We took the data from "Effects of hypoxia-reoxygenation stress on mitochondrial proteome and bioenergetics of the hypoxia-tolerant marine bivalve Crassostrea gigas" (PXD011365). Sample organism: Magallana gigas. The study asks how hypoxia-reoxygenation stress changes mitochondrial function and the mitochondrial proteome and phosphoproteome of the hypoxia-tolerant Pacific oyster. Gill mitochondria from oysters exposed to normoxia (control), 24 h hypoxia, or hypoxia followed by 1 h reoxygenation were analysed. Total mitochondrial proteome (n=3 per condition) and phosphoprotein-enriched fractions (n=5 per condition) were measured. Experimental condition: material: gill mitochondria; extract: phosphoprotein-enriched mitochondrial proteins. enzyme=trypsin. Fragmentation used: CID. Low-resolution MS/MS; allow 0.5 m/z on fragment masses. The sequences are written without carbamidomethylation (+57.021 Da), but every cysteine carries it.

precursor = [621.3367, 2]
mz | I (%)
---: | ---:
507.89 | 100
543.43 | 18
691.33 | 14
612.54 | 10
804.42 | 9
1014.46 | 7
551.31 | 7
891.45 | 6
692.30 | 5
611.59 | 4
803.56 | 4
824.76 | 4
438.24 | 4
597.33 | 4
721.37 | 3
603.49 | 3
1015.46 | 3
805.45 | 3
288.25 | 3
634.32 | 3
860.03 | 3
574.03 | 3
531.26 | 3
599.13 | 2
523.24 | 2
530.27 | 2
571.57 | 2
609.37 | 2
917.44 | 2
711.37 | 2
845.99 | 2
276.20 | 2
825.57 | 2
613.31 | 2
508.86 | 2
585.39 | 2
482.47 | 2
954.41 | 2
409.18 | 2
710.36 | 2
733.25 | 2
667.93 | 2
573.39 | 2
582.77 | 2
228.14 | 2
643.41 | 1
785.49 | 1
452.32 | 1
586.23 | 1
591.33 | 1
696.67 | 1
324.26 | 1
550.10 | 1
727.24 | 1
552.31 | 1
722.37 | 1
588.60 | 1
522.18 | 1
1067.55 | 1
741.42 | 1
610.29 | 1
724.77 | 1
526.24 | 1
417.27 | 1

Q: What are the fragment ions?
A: y2 +LR (288.25) | y4 +NE (531.26) | y5 +C (691.33) | y6 +I (804.42) | y7 +L (917.44) | y8 +P (1014.46) | y8 2+ (507.89) | y9 2+ +A (543.43) | b5 (438.24) | b6 +I (551.31) | a6 (523.24) | p-H2O 2+ (612.54) | b6 M+1 (552.31) | y5 M+1 (692.30) | y6 M+1 (805.45) | y8 M+1 (1015.46)

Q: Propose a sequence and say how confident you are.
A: {"VGAPLICNELR": 0.99}

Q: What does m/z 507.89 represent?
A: The signal at m/z 507.89 corresponds to y8 2+, namely the last 8 residues (PLICNELR), charge 2+.

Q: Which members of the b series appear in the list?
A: b5 and b6.

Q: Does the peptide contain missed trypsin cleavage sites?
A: None were missed.

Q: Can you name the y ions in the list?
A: y2, y4, y5, y6, y7, y8 and y9.